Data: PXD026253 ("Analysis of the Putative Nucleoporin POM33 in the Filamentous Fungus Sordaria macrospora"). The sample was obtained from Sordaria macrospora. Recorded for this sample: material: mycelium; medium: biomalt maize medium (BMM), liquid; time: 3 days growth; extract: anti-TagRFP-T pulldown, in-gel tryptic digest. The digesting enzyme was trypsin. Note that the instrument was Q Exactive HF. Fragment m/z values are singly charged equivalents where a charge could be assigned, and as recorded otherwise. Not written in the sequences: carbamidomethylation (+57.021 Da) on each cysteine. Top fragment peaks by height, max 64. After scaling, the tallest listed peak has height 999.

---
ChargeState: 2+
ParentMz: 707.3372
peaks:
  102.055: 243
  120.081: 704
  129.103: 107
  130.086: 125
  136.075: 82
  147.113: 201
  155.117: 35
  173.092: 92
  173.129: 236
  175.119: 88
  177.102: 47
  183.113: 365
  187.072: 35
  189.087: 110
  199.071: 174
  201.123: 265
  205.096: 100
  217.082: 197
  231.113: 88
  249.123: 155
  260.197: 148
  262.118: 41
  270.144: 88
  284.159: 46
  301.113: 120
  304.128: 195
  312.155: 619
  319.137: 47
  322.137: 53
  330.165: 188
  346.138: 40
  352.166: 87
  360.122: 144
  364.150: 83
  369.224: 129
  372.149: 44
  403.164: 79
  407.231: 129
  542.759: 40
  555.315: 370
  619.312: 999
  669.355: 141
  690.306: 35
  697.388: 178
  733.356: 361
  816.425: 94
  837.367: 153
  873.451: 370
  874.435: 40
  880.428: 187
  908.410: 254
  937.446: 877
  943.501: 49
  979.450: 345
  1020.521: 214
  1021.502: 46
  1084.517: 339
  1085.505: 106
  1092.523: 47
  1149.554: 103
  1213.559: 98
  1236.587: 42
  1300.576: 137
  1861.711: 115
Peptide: LSEFGFNPDM(ox)IK, 0.99
Mods: oxidation on M10
Monoisotopic mass: 1412.6646 Da
Error: -3.4 ppm
Intensity explained: 76%
Cleavages seen: 10 of 11
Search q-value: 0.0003
From protein: Elongation factor 3 (SMACR_03040, A0A8S8ZNZ7)
Taxon: Sordaria macrospora
Measured neutral mass: 1412.660 Da
Marked peaks:
ion	m/z
immonium E	102.055
immonium F	120.081
y1-H2O	129.103
y1-NH3	130.086
y1	147.113
a2	173.129
internal FG-CO	177.102
b2-H2O	183.113
internal SE-CO	189.087
internal SE-H2O	199.071
b2	201.123
internal FG	205.096
internal SE	217.082
y2	260.197
internal FN	262.118
b3-H2O	312.155
b3	330.165
internal SEF-H2O	346.138
internal FGF	352.166
internal PDM(ox)	360.122
internal SEF	364.150
y3	407.231
y9^2	542.759
y5-CH4SO	555.315
y5	619.312
y6-CH4SO	669.355
y6	733.356
y7-CH4SO	816.425
y8-CH4SO	873.451
y7	880.428
y8	937.446
y9-CH4SO	1020.521
y9	1084.517
y10-CH4SO	1149.554
y10	1213.559
y11-CH4SO	1236.587
y11	1300.576